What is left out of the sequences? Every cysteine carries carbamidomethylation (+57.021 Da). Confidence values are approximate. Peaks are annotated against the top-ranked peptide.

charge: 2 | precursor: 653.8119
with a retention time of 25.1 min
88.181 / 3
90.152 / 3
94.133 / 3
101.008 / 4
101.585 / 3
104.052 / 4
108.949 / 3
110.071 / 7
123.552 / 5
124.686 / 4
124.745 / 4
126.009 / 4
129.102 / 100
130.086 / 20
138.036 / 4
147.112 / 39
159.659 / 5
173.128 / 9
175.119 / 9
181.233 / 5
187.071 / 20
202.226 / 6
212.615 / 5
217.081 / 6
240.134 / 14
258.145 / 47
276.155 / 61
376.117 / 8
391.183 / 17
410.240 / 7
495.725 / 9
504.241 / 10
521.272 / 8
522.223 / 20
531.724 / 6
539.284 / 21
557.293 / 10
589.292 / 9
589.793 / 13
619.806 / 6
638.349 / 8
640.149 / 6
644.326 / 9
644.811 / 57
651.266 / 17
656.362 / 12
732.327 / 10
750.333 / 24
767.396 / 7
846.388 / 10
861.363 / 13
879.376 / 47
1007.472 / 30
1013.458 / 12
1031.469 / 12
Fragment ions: y1 +K 147.112, y2 +E 276.155, y3 +D 391.183, y4 +M 522.223, y5 +E 651.266, y6 +V 750.333, y7 +E 879.376, y8 +K 1007.472, y8++ 504.241, y10++ +GL 589.292, b2 +EG 187.071, b5 +LKE 557.293, b6 +V 656.362, b9 +EMD 1031.469, y1-H2O 129.102, y1-NH3 130.086, y2-H2O 258.145, y6-H2O 732.327, y7-H2O 861.363, y8-NH3++ 495.725, b4-H2O 410.240, b5-H2O 539.284, b6-H2O 638.349, b7-H2O 767.396, b9-H2O 1013.458, precursor-H2O++ 644.811, internal EMD 376.117, Imm-M 104.052, y10++ 13C 589.793
Match: EGLKEVEMDEK (very high, 99%)
Mods: none; Elemental formula: C54H91N13O22S; Calculated mass: 1305.6122 Da; Cleavages seen: 10 of 10; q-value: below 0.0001; Protein: Peptidase T (pepT, A0A2A6EH26); Location: 44-54; Species: Prevotella intermedia

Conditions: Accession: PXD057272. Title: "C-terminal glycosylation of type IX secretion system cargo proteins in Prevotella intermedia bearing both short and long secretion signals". The biological material was derived from Prevotella intermedia ATCC 25611 = DSM 20706. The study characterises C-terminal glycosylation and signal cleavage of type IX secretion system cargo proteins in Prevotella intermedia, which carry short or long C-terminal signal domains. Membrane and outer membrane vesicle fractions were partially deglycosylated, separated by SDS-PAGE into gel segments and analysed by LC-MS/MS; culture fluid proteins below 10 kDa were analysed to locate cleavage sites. The sample: strain: ATCC 25611; medium: brain-heart infusion and tryptic soy broth with hemin, vitamin K and cysteine; time: 24 h growth. Digestion enzyme: trypsin. Run on Orbitrap Fusion Lumos.